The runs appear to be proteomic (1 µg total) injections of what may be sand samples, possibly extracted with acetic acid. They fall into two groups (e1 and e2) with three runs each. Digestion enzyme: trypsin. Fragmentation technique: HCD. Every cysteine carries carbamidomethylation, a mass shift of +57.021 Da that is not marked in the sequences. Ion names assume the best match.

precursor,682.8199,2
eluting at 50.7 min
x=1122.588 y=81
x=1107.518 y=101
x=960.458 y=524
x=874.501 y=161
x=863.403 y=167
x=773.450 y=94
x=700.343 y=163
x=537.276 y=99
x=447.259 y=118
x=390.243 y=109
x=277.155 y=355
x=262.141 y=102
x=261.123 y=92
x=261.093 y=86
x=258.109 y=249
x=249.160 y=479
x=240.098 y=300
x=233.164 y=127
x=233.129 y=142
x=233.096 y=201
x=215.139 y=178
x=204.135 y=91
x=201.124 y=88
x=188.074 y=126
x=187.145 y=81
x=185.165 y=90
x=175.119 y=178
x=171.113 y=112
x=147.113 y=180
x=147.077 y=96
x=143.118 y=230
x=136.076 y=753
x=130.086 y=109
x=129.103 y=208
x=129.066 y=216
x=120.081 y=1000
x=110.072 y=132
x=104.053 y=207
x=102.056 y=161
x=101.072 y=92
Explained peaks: y1 +R 175.12, y4 +FNT 537.28, y5 +Y 700.34, y6 +Y 863.40, y7 +P 960.46, y8 +F 1107.52, b2 +EQ 258.11, b2-H2O 240.10, a1 102.06, int PY-CO 233.13, int PY 261.12, imm(Q) 101.07, imm(F) 120.08, imm(Y) 136.08
Best match: EQFPYYFNTR
Est. probability: 0.99
PTMs: none; Chemical formula: C65H85N15O18; Calculated mass: 1363.6197 Da; Mass error: +4.1 ppm; Explained intensity: 50%; Bond coverage: 6 of 9; Neutral mass: 1363.625 Da; Order not shown by the fragments: E1-Q2, F7-T9